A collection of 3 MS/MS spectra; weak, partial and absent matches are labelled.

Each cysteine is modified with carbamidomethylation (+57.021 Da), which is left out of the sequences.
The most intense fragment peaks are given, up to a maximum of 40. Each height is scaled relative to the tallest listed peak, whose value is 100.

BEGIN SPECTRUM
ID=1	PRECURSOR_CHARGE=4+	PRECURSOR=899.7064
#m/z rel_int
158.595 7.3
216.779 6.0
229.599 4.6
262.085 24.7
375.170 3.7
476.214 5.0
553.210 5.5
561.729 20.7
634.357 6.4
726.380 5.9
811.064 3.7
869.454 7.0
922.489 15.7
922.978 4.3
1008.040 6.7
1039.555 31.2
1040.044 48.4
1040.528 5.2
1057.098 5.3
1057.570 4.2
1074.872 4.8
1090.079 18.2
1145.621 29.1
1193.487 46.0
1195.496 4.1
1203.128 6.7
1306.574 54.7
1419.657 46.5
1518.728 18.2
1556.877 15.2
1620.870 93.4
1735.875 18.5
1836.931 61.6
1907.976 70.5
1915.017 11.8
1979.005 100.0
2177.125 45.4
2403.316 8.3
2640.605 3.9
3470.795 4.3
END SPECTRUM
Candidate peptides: {"NMITGAAQM[Dioxidation]DGAILVVAATDGPM[Oxidation]PQTREHILLGR": 0.20, "NM[Dioxidation]ITGAAQMDGAILVVAATDGPM[Oxidation]PQTREHILLGR": 0.15}
Fragment matches under the best match: 726.380 y20+++; 1039.555 y19++; 1145.621 y21++; 1193.487 b12; 1306.574 b13; 1419.657 b14; 1518.728 b15; 1620.870 y14; 1735.875 y15; 1836.931 y16; 1907.976 y17; 1915.017 y18-CH4SO; 1979.005 y18; 2177.125 y20; 2403.316 y22

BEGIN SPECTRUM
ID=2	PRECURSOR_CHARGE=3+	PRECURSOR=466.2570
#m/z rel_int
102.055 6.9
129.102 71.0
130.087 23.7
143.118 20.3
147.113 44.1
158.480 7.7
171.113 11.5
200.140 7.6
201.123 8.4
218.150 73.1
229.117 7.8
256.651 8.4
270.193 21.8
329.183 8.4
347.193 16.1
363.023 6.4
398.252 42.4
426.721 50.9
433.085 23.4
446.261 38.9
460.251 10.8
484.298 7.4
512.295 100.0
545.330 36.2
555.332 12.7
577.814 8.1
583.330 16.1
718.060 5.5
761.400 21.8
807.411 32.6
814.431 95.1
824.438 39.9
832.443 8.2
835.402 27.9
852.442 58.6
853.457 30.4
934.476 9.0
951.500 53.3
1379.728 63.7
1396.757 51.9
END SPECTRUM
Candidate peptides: {"RIQNAGT[Dehydrated]EVVEAK": 0.65, "RIQNAGTE[Dehydrated]VVEAK": 0.25}
Source protein: Malate dehydrogenase (mdh, P61891)
Fragment matches under the best match: 102.055 E immonium; 129.102 y1-H2O; 130.087 y1-NH3; 147.113 y1; 200.140 y2-H2O; 201.123 y2-NH3; 218.150 y2; 229.117 internal-EV; 256.651 b4++; 270.193 b2; 329.183 y3-H2O; 347.193 y3; 398.252 b3; 426.721 b8++; 446.261 y4; 460.251 prec-H2O+++; 484.298 a4; 512.295 b4; 545.330 y5; 583.330 b5; 814.431 y8; 835.402 b8-NH3; 934.476 b9-NH3; 951.500 b9; 1396.757 prec

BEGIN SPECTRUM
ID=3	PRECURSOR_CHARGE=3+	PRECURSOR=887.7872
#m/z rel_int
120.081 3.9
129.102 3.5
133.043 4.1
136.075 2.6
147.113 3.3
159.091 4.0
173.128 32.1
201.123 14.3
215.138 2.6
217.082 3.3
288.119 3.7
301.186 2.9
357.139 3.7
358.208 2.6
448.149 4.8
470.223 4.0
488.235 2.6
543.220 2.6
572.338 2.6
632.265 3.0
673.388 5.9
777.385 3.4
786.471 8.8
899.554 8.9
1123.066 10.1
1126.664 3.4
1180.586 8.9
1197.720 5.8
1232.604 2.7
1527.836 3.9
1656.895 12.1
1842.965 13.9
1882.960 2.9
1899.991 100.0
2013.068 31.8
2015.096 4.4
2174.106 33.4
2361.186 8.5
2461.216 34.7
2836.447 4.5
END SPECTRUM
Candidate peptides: {"SITDACIGWEDTDALLRQLANAVK at M+1": 0.85}
Elemental formula: C114H186N32O39S
Backbone bonds with an ion: 9 of 23
Source protein: Phospho-2-dehydro-3-deoxyheptonate aldolase, Phe-sensitive (aroG, P0AB92)
Order not shown by the fragments: S1-I2, T3-A5, D11-L16, R17-V23
Fragment matches: 129.102 y1-H2O; 133.043 C(cam) immonium; 147.113 y1; 159.091 W immonium; 173.128 a2; 201.123 b2; 215.138 internal-IT; 217.082 internal-TD; 288.119 internal-TDA; 448.149 internal-TDAC; 470.223 b5-H2O; 488.235 b5; 899.554 y8; 1527.836 y14; 1656.895 y15; 1842.965 y16; 1882.960 y17-NH3; 1899.991 y17; 2013.068 y18

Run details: Species sampled: Escherichia coli. Digestion enzyme: trypsin. Instrument | Q Exactive Plus. Fragment m/z values are singly charged equivalents where a charge could be assigned, and as recorded otherwise.